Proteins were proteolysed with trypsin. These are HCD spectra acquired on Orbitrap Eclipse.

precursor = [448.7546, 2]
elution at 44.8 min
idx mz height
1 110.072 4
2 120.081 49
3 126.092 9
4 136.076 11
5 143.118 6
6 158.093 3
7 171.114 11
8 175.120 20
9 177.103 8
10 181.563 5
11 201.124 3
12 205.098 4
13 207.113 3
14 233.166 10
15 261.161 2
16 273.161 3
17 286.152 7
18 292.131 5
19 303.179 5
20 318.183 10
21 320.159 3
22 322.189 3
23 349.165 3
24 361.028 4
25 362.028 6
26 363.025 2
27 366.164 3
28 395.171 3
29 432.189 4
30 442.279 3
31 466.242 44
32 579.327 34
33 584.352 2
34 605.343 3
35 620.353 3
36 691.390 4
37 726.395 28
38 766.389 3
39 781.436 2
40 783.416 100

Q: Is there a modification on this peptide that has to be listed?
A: No, nothing to report.

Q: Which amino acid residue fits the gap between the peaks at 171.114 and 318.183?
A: The gap comes to 147.069. The residue that fits is phenylalanine (F), residue mass 147.068.

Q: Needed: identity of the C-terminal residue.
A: That is arginine (R).

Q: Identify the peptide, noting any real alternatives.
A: IGFIYQR (99%)

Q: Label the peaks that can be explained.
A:
120.081  Imm-F
136.076  Imm-Y
143.118  a2
158.093  y1-NH3
171.114  b2
175.120  y1
177.103  int GF-CO
205.098  int GF
233.166  int FI-CO
261.161  int FI
286.152  y2-NH3
292.131  int YQ
303.179  y2
318.183  b3
466.242  y3
579.327  y4
726.395  y5
766.389  y6-NH3
783.416  y6